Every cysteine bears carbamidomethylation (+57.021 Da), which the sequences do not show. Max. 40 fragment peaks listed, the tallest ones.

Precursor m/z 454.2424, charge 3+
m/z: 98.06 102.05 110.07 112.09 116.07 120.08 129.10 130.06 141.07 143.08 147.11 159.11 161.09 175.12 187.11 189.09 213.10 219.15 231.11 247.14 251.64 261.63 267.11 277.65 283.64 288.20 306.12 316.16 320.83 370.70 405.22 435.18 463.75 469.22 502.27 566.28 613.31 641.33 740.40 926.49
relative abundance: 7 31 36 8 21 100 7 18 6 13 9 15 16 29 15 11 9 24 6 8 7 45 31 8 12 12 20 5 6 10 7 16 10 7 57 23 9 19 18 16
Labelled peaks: 175.12 y1 +R | 288.20 y2 +L | 277.65 y4(2+) +HE | 641.33 y5 +S | 740.40 y6 +V | 370.70 y6(2+) | 926.49 y8 +SV | 463.75 y8(2+) | 189.09 b2 +ST | 161.09 a2 | 102.05 immonium E | 110.07 immonium H | 112.09 immonium R-17 | 120.08 immonium F
Likeliest peptide: STFVSVVSHELR
Posterior probability: 0.99
Modified residues: none; Chemical formula: C60H97N17O19; Share of listed intensity explained: 45%; Backbone bonds with an ion: 7 of 11; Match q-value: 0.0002; Protein: histidine kinase (NITMOv2_1865, A0A0K2GBF4); Location: 549-560; Species: Nitrospira moscoviensis; Observed mass: 1359.705 Da

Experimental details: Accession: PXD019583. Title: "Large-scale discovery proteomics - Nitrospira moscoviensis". The sample originates from Nitrospira moscoviensis. Conditions of this sample: run type: fraction series; strain: M-1; genome: NZ_CP011801.1; material: cells; medium: NOB mineral salts medium with nitrite; setting: membrane bioreactor, steady state; extract: soluble protein fraction, high pH reversed-phase fractionated; fraction: high pH fraction 5. The peptides result from digestion with trypsin. Instrument for these spectra: Q Exactive.